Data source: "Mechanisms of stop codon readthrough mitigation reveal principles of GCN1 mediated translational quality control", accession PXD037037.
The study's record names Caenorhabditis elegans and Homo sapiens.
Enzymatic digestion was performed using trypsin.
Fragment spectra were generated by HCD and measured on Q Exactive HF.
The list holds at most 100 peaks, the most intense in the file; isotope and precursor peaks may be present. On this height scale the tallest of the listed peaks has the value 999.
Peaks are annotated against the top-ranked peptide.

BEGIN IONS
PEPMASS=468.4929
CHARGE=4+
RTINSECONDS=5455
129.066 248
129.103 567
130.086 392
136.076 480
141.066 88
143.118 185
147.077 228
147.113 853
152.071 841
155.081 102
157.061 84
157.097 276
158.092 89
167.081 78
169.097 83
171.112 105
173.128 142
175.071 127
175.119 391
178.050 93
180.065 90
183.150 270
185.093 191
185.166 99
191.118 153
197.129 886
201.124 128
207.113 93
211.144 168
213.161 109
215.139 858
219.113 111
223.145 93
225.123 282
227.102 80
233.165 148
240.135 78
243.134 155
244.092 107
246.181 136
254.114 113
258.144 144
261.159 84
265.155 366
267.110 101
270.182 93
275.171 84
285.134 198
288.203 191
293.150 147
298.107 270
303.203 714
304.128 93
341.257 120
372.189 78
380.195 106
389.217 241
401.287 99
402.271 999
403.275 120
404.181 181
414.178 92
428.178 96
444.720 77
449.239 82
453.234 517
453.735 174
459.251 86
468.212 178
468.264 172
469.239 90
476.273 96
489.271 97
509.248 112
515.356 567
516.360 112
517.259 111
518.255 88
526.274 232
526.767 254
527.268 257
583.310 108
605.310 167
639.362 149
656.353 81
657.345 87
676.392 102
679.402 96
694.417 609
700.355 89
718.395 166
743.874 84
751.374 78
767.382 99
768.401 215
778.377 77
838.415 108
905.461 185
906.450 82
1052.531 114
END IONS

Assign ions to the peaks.
- 147.11: y1
- 129.10: y1-H2O
- 453.23: y7^2
- 130.09: y1-NH3
- 183.15: a2
- 527.27: y8^2+i
- 526.77: y8^2
- 389.22: y3
- 526.27: y4
- 768.40: y6
- 905.46: y7
- 453.74: y7^2+i
- 211.14: b2
- 639.36: y5
- 258.14: y2-NH3
- 1052.53: y8
- 509.25: y4-NH3
- 583.31: y9^2
- 380.20: int. HEI
- 270.18: a3
- 414.18: int. FHE
- 700.36: y11^2
- 518.26: y8-NH3^2
- 743.87: y12^2
- 275.17: y2
- 751.37: y6-NH3
- 372.19: y3-NH3
- 444.72: y7-NH3^2

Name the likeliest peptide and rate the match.
IPSSSSFLFHEIHNQK
Confidence: 99%

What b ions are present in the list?
b2.

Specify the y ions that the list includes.
y1, y2, y3, y4, y5, y6, y7, y8, y9, y11 and y12.

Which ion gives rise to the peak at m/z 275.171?
Peak at m/z 275.171, assigned y2: the last 2 residues (QK), charge 1+.